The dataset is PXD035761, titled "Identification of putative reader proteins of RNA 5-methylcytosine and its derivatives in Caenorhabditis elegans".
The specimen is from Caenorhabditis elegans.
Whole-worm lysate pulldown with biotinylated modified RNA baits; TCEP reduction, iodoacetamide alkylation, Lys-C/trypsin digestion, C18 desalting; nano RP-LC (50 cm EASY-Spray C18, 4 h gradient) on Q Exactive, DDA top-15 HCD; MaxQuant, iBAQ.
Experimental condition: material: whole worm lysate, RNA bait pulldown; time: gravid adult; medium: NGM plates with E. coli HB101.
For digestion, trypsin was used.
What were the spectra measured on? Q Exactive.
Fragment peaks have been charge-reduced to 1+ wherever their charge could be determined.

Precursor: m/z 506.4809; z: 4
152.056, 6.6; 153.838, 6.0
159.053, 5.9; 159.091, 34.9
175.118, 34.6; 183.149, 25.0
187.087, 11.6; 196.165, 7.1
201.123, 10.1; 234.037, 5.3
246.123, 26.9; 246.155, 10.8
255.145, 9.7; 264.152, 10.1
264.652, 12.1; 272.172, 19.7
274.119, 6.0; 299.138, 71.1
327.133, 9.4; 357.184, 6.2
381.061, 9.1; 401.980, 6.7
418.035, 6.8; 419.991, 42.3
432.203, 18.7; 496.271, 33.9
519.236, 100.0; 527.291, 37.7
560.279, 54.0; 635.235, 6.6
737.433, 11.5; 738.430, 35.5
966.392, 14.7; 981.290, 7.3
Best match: YYTYDNTHYAVISC(+57.02)PR, high, 90%
Modified residues: carbamidomethylation on C14; Matched intensity: 37%; Bonds covered: 5 of 15; Protein match: Candidate secreted effector protein (y62h9a.3, Q9XWT5); Protein positions: 123-138; Protein's organism: Caenorhabditis elegans; Precursor neutral mass: 2021.894 Da; Stretches of unproven order: T3-I12
Annotated peaks:
ion	m/z
y1	175.118
y2	272.172
y3	432.203
y4	519.236
b2	327.133
y2-NH3	255.145
a2	299.138